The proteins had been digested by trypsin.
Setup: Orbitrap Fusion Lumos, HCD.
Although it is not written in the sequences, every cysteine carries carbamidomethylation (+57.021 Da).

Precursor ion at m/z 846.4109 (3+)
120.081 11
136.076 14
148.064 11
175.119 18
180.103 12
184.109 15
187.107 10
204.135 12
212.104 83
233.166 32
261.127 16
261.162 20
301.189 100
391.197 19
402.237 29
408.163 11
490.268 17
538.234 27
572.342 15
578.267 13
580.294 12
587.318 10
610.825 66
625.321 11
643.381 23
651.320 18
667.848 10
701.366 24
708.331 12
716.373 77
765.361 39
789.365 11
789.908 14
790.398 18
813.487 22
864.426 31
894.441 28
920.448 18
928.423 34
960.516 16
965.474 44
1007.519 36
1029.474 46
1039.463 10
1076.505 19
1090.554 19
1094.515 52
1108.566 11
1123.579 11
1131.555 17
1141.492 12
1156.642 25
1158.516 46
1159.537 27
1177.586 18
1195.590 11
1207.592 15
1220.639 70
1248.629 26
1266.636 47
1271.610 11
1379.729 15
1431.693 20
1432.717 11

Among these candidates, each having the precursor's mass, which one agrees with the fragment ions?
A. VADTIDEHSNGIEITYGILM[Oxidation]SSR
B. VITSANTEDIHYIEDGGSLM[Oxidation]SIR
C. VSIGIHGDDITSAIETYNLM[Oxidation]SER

C
b and y ion matches: 1 for A, 1 for B and 16 for C.

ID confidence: 0.99
Assigned peaks: 1094.515 [y9-64]; 1266.636 [b13]; 1029.474 [y8]; 1158.516 [y9]; 965.474 [y8-64]; 765.361 [y6]; 1007.519 [b10]; 928.423 [y7]; 864.426 [y7-64]; 894.441 [b9]; 538.234 [y4]; 1248.629 [b13-18]; 701.366 [y6-64]; 1090.554 [b11-18]; 391.197 [y3]; 651.320 [y5]; 1177.586 [b12-18]; 175.119 [y1]; 1379.729 [b14]; 136.076 [immonium Y]; 1141.492 [y9-17]; 1271.610 [y10]; 1195.590 [b12]; 1108.566 [b11]; 587.318 [y5-64]; 187.107 [b2]